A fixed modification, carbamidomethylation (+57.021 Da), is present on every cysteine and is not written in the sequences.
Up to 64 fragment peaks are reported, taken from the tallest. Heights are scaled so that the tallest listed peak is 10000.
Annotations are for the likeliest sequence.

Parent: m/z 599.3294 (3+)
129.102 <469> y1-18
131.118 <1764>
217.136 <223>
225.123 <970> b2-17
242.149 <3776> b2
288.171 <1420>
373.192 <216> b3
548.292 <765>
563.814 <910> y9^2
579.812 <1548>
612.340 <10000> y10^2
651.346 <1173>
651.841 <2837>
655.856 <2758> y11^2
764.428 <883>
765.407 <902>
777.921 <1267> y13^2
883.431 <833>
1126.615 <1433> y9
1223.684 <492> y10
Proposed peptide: LQMLSPPQLDELQRK, fairly high, 90%
PTMs: none | Elemental formula: C78H134N22O24S | Monoisotopic mass: 1794.9662 Da | Error: +0.1 ppm | Taxon: Pseudomonas putida | Observed mass: 1794.966 Da | Stretches of unproven order: L1-Q2, P7-K15

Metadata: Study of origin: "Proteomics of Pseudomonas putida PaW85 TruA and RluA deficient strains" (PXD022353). Species of origin: Pseudomonas putida KT2440. Conditions of this sample: strain: PaW85 (KT2440 isogenic); material: whole cells; genotype: truA deletion; medium: M9 glucose + casamino acids; time: mid-log phase. enzyme=trypsin. Run on LTQ Orbitrap XL.